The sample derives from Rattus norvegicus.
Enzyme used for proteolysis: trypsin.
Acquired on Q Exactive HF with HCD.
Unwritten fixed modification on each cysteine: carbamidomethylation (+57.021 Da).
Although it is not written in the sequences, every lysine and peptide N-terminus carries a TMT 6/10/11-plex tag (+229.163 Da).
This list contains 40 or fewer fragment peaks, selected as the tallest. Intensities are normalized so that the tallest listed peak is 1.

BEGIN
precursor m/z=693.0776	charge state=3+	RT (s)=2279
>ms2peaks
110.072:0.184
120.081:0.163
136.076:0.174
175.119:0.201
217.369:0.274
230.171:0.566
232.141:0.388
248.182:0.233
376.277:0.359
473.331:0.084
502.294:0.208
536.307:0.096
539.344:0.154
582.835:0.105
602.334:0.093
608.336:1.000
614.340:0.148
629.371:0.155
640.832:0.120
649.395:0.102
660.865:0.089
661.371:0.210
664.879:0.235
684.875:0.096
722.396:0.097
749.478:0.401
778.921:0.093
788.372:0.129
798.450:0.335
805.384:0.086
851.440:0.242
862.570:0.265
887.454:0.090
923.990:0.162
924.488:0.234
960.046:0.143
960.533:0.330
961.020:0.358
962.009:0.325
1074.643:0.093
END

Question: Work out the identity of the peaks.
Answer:
- 376.28: y1
- 539.34: y2
- 749.48: y4
- 862.57: y5
- 1074.64: y7
- 502.29: b5^2
- 608.34: b7^2
- 664.88: b8^2
- 536.31: int(PDIPL)
- 136.08: imm Y
- 230.17: intact tag

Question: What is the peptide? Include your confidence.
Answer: TEGKEPDIPLYK
Probability correct: 99%

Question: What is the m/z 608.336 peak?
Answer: m/z 608.336, ion b7^2, the first 7 residues (TEGKEPD), charge 2+.